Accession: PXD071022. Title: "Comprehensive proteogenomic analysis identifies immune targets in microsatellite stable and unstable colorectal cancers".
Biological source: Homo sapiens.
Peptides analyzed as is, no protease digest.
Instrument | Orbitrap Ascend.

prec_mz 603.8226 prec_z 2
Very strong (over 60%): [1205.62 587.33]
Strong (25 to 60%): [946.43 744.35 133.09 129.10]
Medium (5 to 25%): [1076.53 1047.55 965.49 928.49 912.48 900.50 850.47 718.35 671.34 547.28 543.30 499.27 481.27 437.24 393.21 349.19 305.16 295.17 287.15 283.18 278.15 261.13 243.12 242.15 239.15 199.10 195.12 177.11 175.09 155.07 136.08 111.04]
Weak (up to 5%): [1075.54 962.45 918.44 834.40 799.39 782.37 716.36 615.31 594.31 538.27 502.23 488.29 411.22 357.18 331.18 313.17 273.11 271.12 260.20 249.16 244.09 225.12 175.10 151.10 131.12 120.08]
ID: IQDAQDKLYL, probability 0.90
Mods: none; Formula: C54H87N13O18; Calculated monoisotopic mass: 1205.6292 Da; Error: +1.2 ppm; Neutral mass: 1205.631 Da; Order not fixed by the main ion series: A4-K7
Peak identities: y2 +YL (295.17) | y7 (850.47) | y8 +D (965.49) | y9++ +Q (547.28) | b2 +IQ (242.15) | b3 +D (357.18) | b7 (799.39) | b8 +L (912.48) | b9 +Y (1075.54) | b9++ (538.27) | y9-NH3 (1076.53) | b2-NH3 (225.12) | b7-NH3 (782.37) | a9 (1047.55) | imm(Y) (136.08)